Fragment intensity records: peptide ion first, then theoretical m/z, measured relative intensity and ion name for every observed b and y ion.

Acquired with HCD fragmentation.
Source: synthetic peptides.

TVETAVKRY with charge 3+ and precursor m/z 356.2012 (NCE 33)
182.081   60 y(1),
201.123   490 b(2),
233.642   10 y(3)(2+),
283.176   140 y(4)(2+),
318.695   270 y(5)(2+),
330.166   50 b(3),
338.182   290 y(2),
369.219   370 y(6)(2+),
433.740   170 y(7)(2+),
466.277   999 y(3),
483.274   70 y(8)(2+),
565.346   859 y(4),
636.383   929 y(5),
737.430   719 y(6),
866.473   180 y(7)

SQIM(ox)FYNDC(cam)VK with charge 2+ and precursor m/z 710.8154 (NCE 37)
147.113   110 y(1),
216.098   999 b(2),
246.181   60 y(2),
329.182   160 b(3),
406.212   230 y(3),
476.217   40 b(4),
521.239   150 y(4),
635.282   200 y(5),
798.345   220 y(6),
945.413   240 y(7),
1092.449   50 y(8),
1205.533   20 y(9)

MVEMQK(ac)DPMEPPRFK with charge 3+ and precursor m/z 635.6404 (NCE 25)
147.113   40 y(1),
231.116   280 b(2),
294.181   10 y(2),
322.698   80 y(5)(2+),
360.159   110 b(3),
452.699   10 b(7)(2+),
501.265   220 y(8)(2+),
558.779   50 y(9)(2+),
619.258   30 b(5),
643.832   140 y(10)(2+),
644.388   380 y(5),
707.861   140 y(11)(2+),
773.381   330 y(12)(2+),
789.363   10 b(6),
837.903   999 y(13)(2+),
887.437   230 y(14)(2+),
904.390   80 b(7),
1001.524   190 y(8),
1116.551   40 y(9)

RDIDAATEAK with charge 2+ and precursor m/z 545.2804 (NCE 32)
147.113   549 y(1),
218.150   719 y(2),
272.135   80 b(2),
347.193   90 y(3),
372.188   100 b(7)(2+),
500.246   400 b(4),
571.283   190 b(5),
590.314   130 y(6),
642.321   390 b(6),
743.368   290 b(7),
872.411   999 b(8),
943.448   460 b(9)

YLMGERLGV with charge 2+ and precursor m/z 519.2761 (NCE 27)
277.155   350 b(2),
381.202   60 y(7)(2+),
408.195   10 b(3),
437.744   20 y(8)(2+),
444.293   20 y(4),
573.336   30 y(5),
630.357   350 y(6),
761.397   999 y(7),
863.444   10 b(7),
874.482   90 y(8)

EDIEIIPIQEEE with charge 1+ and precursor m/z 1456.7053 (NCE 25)
358.161   10 b(3),
487.203   60 b(4),
534.204   30 y(4),
600.288   200 b(5),
713.372   120 b(6),
744.341   999 y(6),
810.424   30 b(7),
857.425   130 y(7),
923.508   30 b(8),
970.509   10 y(8),
1051.567   20 b(9),
1180.610   20 b(10),
1309.652   10 b(11)